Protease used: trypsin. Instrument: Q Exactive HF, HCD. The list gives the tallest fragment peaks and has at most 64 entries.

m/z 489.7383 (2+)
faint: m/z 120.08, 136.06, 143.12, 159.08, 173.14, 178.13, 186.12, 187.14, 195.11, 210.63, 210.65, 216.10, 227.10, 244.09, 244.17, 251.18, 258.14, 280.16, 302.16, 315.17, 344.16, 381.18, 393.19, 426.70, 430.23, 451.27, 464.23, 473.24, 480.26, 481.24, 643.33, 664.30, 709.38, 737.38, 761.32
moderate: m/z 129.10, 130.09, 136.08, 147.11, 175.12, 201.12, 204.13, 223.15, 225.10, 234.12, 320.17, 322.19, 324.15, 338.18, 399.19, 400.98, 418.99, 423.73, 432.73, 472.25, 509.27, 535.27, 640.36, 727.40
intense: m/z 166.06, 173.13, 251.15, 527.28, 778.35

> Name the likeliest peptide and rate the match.
TVNEAASMR [99%]

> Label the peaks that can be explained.
173.13 (a2); 778.35 (y7); 535.27 (y5); 175.12 (y1); 201.12 (b2); 761.32 (y7-NH3); 464.23 (y4); 664.30 (y6); 315.17 (b3); 393.19 (y3)
Apparently also in the isolation window: IHSLPPEGK (2+, m/z 489.27): 147.11 (y1); 204.13 (y2); 251.15 (b2); 338.18 (b3); 430.23 (y4); 451.27 (b4); 527.28 (y5); 640.36 (y6); 727.40 (y7)